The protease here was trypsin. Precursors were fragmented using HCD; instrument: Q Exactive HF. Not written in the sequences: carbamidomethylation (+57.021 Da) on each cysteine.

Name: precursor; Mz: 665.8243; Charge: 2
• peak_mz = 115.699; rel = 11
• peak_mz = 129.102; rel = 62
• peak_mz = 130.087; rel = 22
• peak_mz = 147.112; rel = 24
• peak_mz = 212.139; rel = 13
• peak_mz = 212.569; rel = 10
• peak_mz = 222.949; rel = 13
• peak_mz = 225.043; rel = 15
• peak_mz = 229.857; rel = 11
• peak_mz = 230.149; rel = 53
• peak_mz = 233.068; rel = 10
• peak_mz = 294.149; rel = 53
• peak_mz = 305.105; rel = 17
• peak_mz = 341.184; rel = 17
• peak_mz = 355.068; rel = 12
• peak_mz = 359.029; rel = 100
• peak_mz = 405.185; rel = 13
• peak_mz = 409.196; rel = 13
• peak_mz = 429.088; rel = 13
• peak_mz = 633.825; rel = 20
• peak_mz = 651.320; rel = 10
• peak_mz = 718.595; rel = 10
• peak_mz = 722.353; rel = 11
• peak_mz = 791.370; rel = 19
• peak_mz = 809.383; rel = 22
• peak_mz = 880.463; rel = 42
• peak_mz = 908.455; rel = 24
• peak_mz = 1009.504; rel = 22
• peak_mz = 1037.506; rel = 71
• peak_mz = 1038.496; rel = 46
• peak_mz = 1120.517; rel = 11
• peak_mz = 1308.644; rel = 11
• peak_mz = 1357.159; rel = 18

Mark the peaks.
129.102 [y1-H2O], 130.087 [y1-NH3], 147.112 [y1], 230.149 [y2-CH4SO], 294.149 [y2], 405.185 [y7^2], 409.196 [b3], 633.825 [precursor-CH4SO^2], 651.320 [b5], 722.353 [b6], 791.370 [b7-H2O], 809.383 [b7], 880.463 [a8], 908.455 [b8], 1009.504 [a9], 1037.506 [b9]

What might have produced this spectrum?
RHDLEASVEM(+15.99)K
Assignment confidence: confident, 99%
Competing matches: none in contention

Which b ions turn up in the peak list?
b3, b5, b6, b7, b8 and b9.

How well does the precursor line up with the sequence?
The m/z calculates to 665.8246, so the error is -0.5 ppm.

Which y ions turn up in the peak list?
y1, y2 and y7.